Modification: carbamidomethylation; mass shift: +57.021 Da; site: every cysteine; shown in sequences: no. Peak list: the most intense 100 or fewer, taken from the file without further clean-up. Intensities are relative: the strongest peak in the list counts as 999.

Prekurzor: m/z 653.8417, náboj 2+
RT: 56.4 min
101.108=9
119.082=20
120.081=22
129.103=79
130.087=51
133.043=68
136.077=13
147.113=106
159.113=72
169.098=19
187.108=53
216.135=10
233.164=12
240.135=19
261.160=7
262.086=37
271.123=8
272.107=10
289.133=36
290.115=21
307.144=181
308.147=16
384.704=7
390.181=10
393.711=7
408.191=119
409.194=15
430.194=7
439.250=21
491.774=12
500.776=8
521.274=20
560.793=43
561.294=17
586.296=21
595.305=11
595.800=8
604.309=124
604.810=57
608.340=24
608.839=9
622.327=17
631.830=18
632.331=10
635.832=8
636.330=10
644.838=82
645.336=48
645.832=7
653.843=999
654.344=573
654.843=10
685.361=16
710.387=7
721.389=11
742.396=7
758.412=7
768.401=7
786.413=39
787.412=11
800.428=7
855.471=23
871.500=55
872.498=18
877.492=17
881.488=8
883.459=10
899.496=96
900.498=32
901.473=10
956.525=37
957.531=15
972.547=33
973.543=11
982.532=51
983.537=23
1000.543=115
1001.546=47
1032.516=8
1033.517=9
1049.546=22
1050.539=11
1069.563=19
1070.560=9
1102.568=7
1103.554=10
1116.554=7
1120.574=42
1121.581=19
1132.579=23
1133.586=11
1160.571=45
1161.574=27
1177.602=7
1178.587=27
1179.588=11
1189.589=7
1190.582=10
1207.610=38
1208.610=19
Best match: VSAGDRVTITCK (confidence 0.99)
Molecular formula: C53H95N17O19S
Calculated mass: 1305.6711 Da
Precursor mass error: -1.7 ppm
Explained intensity: 91%
Bond coverage: 10 of 11
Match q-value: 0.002
Observed mass: 1305.669 Da
Specificity: one end was not made by the enzyme
Order not fixed by the main ion series: G4-D5
Fragment ions: 653.843 precursor(2+), 654.344 precursor(2+) iso1, 307.144 y2, 604.309 y11(2+), 408.191 y3, 1000.543 b10, 147.113 y1, 899.496 b9, 644.838 precursor-H2O(2+), 129.103 y1-H2O, 159.113 a2, 133.043 imm C(cam), 604.810 y11(2+) iso1, 871.500 a9, 187.108 b2, 130.087 y1-NH3, 982.532 b10-H2O, 645.336 precursor-H2O(2+) iso1, 1001.546 b10 iso1, 1160.571 b11, 560.793 y10(2+), 1120.574 y10, 786.413 b8, 1207.610 y11, 262.086 internal TC, 289.133 y2-H2O, 972.547 a10, 900.498 b9 iso1, 1161.574 b11 iso1, 1132.579 a11, 983.537 b10-H2O iso1, 1049.546 y9, 586.296 b6, 290.115 y2-NH3, 439.250 y7(2+), 521.274 y4, 240.135 b3-H2O, 1208.610 y11 iso1, 1121.581 y10 iso1, 169.098 b2-H2O, 872.498 a9 iso1, 877.492 y7, 561.294 y10(2+) iso1, 622.327 y5, 308.147 y2 iso1, 685.361 b7, 409.194 y3 iso1, 491.774 b10-H2O(2+), 1133.586 a11 iso1, 787.412 b8 iso1, 973.543 a10 iso1, 595.305 y11-H2O(2+), 721.389 y6, 390.181 y3-H2O, 1103.554 y10-NH3, 1190.582 y11-NH3, 654.843 precursor(2+) iso2, 1033.517 y9-NH3 iso1, 101.108 imm K, 1032.516 y9-NH3, 500.776 b10(2+), 881.488 b9-H2O, 768.401 b8-H2O, 645.832 precursor-H2O(2+) iso2, 758.412 a8, 430.194 b5, 393.711 b8(2+), 1102.568 y10-H2O, 384.704 b8-H2O(2+)

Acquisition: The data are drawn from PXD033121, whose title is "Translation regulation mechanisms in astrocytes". Organism: Mus musculus. Cleaved with trypsin. MS2 spectra: HCD, acquired on Q Exactive HF.